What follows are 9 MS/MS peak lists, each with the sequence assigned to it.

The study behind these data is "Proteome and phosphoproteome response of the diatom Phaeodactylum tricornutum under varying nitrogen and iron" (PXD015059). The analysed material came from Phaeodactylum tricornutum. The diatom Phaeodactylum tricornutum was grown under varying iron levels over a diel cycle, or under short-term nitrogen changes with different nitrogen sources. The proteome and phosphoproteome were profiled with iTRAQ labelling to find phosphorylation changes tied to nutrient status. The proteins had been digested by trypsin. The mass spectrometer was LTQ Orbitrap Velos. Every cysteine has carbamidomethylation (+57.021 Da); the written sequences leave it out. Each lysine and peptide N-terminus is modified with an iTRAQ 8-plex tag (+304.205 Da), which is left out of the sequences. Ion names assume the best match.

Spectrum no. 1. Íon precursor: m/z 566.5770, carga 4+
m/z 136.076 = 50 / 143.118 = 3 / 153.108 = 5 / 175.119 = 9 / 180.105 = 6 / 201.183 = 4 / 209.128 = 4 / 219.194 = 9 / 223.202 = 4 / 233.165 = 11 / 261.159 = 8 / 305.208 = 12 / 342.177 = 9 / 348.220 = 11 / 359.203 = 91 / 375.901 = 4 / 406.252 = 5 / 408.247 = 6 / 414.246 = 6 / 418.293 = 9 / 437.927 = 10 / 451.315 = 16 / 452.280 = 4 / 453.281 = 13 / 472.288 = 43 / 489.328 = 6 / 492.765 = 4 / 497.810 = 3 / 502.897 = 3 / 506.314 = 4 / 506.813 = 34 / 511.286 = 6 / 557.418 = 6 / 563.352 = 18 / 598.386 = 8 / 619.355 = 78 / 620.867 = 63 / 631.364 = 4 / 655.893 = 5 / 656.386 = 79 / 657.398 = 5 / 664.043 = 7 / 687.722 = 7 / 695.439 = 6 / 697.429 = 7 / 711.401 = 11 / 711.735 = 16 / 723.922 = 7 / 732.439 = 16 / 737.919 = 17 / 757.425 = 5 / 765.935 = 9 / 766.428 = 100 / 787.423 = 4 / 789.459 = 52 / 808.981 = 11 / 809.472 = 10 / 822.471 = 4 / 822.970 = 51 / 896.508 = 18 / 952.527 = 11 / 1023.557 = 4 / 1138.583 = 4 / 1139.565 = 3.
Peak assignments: 175.119 is y1+ +R | 359.203 is y3+ +PS | 180.105 is y3++ | 472.288 is y4+ +L | 619.355 is y5+ +F | 732.439 is y6+ +L | 789.459 is y7+ +G | 952.527 is y8+ +Y | 1023.557 is y9+ +A | 1138.583 is y10+ +D | 506.813 is b4++ | 563.352 is b5++ +L | 620.867 is b6++ +D | 656.386 is b7++ +A | 737.919 is b8++ +Y | 766.428 is b9++ +G | 822.970 is b10++ +L | 896.508 is b11++ +F | 342.177 is y3-NH3+ | 497.810 is b4-H2O++ | 757.425 is b9-H2O++ | 233.165 is internal LF-CO | 261.159 is internal LF | 136.076 is imm. Y
Peptide: TSSKLDAYGLFLPSR (confidence 99%)
Source protein: ENTH domain-containing protein (PTTT1_LOCUS24079, A0A8J9S9L4); Position in protein: 507-521

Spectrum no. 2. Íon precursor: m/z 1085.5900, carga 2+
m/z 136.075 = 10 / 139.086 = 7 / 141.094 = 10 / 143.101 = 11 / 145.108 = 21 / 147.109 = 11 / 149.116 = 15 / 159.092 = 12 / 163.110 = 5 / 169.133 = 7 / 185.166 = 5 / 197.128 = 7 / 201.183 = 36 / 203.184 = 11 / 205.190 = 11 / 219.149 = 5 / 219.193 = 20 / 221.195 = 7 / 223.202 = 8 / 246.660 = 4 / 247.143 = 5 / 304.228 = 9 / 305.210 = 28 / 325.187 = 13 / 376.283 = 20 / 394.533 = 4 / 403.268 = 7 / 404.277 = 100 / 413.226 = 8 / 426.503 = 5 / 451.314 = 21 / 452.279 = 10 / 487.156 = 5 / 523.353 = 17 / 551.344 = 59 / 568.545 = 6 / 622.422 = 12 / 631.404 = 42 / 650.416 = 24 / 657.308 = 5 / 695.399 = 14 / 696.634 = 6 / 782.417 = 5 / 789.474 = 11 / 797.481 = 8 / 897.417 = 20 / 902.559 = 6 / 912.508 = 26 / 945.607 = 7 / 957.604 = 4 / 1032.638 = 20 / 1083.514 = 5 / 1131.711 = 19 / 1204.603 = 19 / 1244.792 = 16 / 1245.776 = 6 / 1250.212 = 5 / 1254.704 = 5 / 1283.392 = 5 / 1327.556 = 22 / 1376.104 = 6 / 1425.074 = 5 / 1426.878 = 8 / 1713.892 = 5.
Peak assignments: 451.314 is y1+ +K | 695.399 is y3+ +PM[Oxidation] | 404.277 is b1+ +V | 551.344 is b2+ +F | 650.416 is b3+ +V | 797.481 is b4+ +F | 912.508 is b5+ +D | 1204.603 is b7+ +YE | 631.404 is y3-CH4SO+ | 789.474 is y5-CH4SO+ | 376.283 is a1+ | 523.353 is a2+ | 622.422 is a3+ | 136.075 is imm. Y | 305.210 is cleaved tag
Peptide: VFVFDYELGTPM[Oxidation]K (confidence 99%)
Source protein: C2 domain-containing protein (PTTT1_LOCUS27085, A0A8J9X5P0); Position in protein: 21-33

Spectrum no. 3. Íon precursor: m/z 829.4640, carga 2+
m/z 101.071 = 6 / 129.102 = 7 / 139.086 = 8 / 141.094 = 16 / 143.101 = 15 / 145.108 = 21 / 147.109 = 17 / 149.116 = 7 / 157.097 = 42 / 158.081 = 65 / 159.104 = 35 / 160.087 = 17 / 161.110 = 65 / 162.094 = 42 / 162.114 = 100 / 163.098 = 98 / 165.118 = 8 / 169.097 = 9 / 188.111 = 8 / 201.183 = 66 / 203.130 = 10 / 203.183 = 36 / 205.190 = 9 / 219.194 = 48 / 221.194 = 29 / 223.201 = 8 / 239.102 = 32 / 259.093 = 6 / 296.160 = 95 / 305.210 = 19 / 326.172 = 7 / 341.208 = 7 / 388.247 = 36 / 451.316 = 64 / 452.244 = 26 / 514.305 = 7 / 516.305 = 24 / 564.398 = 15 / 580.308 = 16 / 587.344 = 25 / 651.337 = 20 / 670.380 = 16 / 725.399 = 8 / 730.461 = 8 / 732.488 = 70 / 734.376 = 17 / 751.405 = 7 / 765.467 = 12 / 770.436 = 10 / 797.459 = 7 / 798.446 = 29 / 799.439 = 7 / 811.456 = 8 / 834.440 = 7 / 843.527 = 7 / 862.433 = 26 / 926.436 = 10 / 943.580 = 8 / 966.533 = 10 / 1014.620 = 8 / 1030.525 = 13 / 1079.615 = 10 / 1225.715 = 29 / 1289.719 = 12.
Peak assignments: 451.316 is y1+ +K | 564.398 is y2+ +I | 732.488 is y4+ +PA | 452.244 is b1+ +M[Oxidation] | 580.308 is b2+ +Q | 651.337 is b3+ +A | 926.436 is b5+ +M[Oxidation]Q | 843.527 is y5-NH3+ | 943.580 is y6-CH4SO+ | 1014.620 is y7-CH4SO+ | 516.305 is b2-CH4SO+ | 587.344 is b3-CH4SO+ | 734.376 is b4-CH4SO+ | 862.433 is b5-CH4SO+ | 1030.525 is b7-CH4SO+ | 797.459 is parent-CH4SO++ | 101.071 is imm. Q | 305.210 is cleaved tag
Peptide: M[Oxidation]QAM[Oxidation]QPAIK (confidence 90%)
Source protein: Membrane insertase YidC/Oxa/ALB C-terminal domain-containing protein (PTTT1_LOCUS26749, A0A8J9X7K6); Position in protein: 154-162

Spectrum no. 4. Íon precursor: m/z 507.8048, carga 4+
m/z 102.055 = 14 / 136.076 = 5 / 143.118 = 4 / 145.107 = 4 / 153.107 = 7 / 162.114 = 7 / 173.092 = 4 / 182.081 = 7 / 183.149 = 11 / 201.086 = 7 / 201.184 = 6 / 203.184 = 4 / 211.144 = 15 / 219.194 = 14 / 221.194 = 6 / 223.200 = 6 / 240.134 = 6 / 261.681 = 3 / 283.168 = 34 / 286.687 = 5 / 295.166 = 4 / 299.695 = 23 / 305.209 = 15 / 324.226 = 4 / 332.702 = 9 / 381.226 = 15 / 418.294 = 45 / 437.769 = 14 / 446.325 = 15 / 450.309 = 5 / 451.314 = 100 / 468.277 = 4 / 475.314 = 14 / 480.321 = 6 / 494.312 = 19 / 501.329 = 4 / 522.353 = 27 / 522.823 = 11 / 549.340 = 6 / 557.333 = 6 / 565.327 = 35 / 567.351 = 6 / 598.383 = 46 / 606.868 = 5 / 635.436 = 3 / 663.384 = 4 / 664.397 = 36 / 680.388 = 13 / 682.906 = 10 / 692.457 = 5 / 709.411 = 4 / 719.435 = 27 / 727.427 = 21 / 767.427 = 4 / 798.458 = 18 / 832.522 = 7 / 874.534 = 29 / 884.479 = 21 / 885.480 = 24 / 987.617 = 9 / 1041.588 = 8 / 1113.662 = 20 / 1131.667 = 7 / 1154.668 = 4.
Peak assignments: 451.314 is y1+ +K | 598.383 is y2+ +F | 299.695 is y2++ | 727.427 is y3+ +E | 798.458 is y4+ +A | 1041.588 is y7+ +GSV | 1154.668 is y8+ +I | 682.906 is y10++ +PL | 418.294 is b1+ +I | 565.327 is b2+ +M[Oxidation] | 664.397 is b3+ +V | 874.534 is b5+ +PL | 987.617 is b6+ +I | 1131.667 is b8+ +GS | 709.411 is y3-H2O+ | 501.329 is b2-CH4SO+ | 1113.662 is b8-H2O+ | 173.092 is internal AE-CO | 183.149 is internal PL-CO | 201.086 is internal AE | 211.144 is internal PL | 324.226 is internal PLI | 468.277 is internal PLIGS | 567.351 is internal PLIGSV | 102.055 is imm. E | 305.209 is cleaved tag
Peptide: IM[Oxidation]VPLIGSVAEFK (confidence 99%)
Source protein: pyruvate, phosphate dikinase (PTTT1_LOCUS15500, A0A8J9X186); Position in protein: 593-605

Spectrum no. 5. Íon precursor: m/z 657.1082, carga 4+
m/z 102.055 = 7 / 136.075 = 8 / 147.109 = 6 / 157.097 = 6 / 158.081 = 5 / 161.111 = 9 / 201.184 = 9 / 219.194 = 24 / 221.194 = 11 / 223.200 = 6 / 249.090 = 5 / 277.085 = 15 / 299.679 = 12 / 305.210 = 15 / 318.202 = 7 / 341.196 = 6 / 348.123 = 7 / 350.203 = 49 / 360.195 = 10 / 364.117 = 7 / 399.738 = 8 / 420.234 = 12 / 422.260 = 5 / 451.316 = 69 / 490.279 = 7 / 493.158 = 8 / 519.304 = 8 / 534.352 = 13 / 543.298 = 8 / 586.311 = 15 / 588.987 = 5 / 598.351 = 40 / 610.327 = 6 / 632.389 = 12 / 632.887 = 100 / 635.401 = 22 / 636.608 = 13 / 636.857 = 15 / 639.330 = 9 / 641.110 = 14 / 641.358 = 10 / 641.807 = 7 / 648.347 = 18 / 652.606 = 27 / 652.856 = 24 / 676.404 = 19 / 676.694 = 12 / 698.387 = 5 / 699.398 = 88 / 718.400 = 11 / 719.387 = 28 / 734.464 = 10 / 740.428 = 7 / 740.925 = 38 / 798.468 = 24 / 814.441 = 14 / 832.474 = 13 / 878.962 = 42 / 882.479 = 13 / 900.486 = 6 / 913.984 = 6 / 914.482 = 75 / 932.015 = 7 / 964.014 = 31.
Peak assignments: 451.316 is y1+ +K | 598.351 is y2+ +M[Oxidation] | 299.679 is y2++ | 699.398 is y3+ +T | 350.203 is y3++ | 798.468 is y4+ +V | 399.738 is y4++ | 420.234 is b1+ +D | 519.304 is b2+ +V | 648.347 is b3+ +E | 719.387 is b4+ +A | 832.474 is b5+ +L | 632.887 is b6++ +K | 676.404 is b7++ +S | 740.925 is b8++ +E | 814.441 is b9++ +M[Oxidation] | 878.962 is b10++ +E | 914.482 is b11++ +A | 964.014 is b12++ +V | 534.352 is y2-CH4SO+ | 635.401 is y3-CH4SO+ | 318.202 is y3-CH4SO++ | 341.196 is y3-H2O++ | 734.464 is y4-CH4SO+ | 641.110 is parent-CH4SO++++ | 652.606 is parent-H2O++++ | 652.856 is parent-NH3++++ | 249.090 is internal TM[Oxidation] | 277.085 is internal EM[Oxidation] | 348.123 is internal M[Oxidation]EA | 364.117 is internal SEM[Oxidation] | 493.158 is internal SEM[Oxidation]E | 102.055 is imm. E | 305.210 is cleaved tag | 641.358 is parent-CH4SO++++ isotope
Peptide: DVEALKSEM[Oxidation]EAVTM[Oxidation]K (confidence 99%)
Source protein: Dynein heavy chain, cytoplasmic (DHC1, B7GDZ2); Position in protein: 3214-3228

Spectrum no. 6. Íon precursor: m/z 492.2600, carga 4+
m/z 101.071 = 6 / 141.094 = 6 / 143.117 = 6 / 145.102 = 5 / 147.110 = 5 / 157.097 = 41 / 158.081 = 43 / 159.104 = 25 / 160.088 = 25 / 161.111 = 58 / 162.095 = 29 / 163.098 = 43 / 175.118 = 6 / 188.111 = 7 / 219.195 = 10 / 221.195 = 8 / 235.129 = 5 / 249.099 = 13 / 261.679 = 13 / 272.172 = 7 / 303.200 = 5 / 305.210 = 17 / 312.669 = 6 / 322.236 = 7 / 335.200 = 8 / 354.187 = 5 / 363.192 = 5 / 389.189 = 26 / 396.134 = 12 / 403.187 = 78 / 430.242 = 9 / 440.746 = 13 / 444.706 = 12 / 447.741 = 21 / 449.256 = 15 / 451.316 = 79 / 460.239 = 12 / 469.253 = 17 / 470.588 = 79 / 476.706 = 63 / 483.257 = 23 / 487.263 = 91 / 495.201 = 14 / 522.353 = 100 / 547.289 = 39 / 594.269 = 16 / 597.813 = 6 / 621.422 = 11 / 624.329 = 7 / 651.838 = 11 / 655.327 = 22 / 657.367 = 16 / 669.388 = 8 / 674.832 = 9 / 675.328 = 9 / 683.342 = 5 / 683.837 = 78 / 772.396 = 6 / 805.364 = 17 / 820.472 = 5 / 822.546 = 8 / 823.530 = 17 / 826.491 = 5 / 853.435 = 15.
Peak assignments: 175.118 is y1+ +R | 272.172 is y2+ +P | 430.242 is y4+ +SA | 487.263 is y5+ +G | 657.367 is y7+ +GI | 772.396 is y8+ +D | 447.741 is b5++ | 483.257 is b6++ +A | 547.289 is b7++ +Q | 597.813 is b8++ +T | 655.327 is b9++ +D | 683.837 is b10++ +G | 469.253 is y5-H2O+ | 235.129 is y5-H2O++ | 674.832 is b10-H2O++ | 675.328 is b10-NH3++ | 101.071 is imm. Q | 305.210 is cleaved tag
Peptide: RM[Oxidation]GTQAQTDGIGSAPR (confidence 99%)
Source protein: Coatomer subunit alpha (PHATRDRAFT_21929, B7G4Z7); Position in protein: 372-387

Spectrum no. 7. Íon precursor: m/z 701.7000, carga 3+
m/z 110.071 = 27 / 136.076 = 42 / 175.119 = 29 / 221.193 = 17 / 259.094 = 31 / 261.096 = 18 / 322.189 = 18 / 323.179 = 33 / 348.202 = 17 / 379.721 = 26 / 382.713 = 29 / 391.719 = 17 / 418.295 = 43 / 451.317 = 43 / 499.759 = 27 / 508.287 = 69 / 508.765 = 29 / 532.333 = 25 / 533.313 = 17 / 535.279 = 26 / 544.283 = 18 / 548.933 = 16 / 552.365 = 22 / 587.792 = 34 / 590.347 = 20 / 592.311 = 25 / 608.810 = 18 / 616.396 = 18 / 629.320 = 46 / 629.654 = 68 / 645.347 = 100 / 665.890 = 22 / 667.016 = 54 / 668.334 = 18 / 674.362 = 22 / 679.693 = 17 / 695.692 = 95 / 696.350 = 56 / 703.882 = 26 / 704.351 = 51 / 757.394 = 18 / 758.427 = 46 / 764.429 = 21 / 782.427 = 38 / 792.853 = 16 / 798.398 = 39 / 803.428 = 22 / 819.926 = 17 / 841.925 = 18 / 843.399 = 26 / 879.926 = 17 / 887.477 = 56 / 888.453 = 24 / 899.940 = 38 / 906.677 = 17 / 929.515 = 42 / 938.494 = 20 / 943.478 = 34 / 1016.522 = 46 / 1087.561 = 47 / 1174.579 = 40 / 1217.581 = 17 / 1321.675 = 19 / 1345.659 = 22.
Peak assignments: 175.119 is y1+ +R | 322.189 is y2+ +F | 508.287 is y4+ +SV | 645.347 is y5+ +H | 323.179 is y5++ | 758.427 is y6+ +L | 379.721 is y6++ | 887.477 is y7+ +E | 508.765 is y8++ +E | 544.283 is y9++ +A | 1174.579 is y10+ +S | 587.792 is y10++ | 1321.675 is y11+ +F | 843.399 is y14++ +NYS | 418.295 is b1+ +I | 532.333 is b2+ +N | 782.427 is b4+ +YS | 929.515 is b5+ +F | 1016.522 is b6+ +S | 1087.561 is b7+ +A | 1345.659 is b9+ +EE | 798.398 is b11++ +LH | 841.925 is b12++ +S | 499.759 is y8-H2O++ | 535.279 is y9-H2O++ | 764.429 is b4-H2O+ | 695.692 is parent-H2O+++ | 259.094 is internal EE | 110.071 is imm. H | 136.076 is imm. Y
Peptide: INYSFSAEELHSVFR (confidence 99%)
Source protein: Uncharacterized protein (PHATRDRAFT_46625, B7G1X2); Position in protein: 296-310

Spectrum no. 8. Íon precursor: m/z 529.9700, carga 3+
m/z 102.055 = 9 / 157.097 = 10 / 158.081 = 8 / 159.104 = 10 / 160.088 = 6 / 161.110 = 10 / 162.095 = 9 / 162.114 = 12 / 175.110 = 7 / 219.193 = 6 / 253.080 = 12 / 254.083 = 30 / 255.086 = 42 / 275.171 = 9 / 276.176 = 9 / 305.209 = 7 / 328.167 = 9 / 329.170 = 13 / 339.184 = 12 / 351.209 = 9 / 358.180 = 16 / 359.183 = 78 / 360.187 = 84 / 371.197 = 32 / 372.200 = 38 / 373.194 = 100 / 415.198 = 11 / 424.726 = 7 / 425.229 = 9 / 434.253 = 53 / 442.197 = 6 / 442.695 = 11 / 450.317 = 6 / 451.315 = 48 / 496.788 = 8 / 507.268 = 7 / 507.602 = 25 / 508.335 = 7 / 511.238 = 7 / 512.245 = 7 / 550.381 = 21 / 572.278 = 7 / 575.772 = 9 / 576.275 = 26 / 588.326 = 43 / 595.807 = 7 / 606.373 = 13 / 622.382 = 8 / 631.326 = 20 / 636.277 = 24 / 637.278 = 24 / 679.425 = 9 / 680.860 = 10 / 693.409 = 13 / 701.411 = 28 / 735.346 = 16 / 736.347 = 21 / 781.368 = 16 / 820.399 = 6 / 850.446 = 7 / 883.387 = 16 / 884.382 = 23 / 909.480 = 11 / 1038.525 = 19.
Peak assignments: 451.315 is y1+ +K | 550.381 is y2+ +V | 679.425 is y3+ +E | 606.373 is b3+ +TSI | 693.409 is b4+ +S | 909.480 is b6+ +SE | 1038.525 is b7+ +E | 102.055 is imm. E | 305.209 is cleaved tag
Peptide: TSISSEEVK (confidence 90%)
Source protein: Protein heat shock protein Hsp70 (HSP70A, B7FQ84); Position in protein: 553-561

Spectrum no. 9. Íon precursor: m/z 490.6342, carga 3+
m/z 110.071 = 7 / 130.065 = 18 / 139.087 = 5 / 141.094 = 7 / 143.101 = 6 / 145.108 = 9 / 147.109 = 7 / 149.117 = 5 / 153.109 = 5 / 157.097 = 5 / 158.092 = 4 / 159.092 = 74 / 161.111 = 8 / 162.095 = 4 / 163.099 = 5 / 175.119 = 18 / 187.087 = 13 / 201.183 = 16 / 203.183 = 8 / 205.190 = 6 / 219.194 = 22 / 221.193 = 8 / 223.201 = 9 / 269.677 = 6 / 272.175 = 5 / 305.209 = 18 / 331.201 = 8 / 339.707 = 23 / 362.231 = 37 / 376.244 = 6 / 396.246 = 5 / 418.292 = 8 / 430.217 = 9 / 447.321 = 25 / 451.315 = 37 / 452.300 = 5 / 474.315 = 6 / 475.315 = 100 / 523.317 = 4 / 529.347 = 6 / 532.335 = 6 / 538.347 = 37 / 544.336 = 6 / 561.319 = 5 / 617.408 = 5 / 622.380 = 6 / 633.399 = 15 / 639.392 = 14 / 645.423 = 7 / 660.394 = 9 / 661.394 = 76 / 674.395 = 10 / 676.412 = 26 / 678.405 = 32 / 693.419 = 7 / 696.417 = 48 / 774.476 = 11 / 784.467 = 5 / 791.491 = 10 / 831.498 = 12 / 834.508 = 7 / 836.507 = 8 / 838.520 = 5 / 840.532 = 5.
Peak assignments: 451.315 is y1+ +K | 538.347 is y2+ +S | 269.677 is y2++ | 639.392 is y3+ +T | 696.417 is y4+ +G | 362.231 is b1+ +G | 475.315 is b2+ +I | 661.394 is b3+ +W | 774.476 is b4+ +L | 831.498 is b5+ +G | 678.405 is y4-H2O+ | 339.707 is y4-H2O++ | 791.491 is y5-H2O+ | 396.246 is y5-H2O++ | 447.321 is a2+ | 633.399 is a3+ | 159.092 is imm. W | 305.209 is cleaved tag
Peptide: GIWLGTSK (confidence 99%)
Source protein: Peptidase M24 domain-containing protein (PTTT1_LOCUS30057, A0A8J9SPQ8); Position in protein: 94-101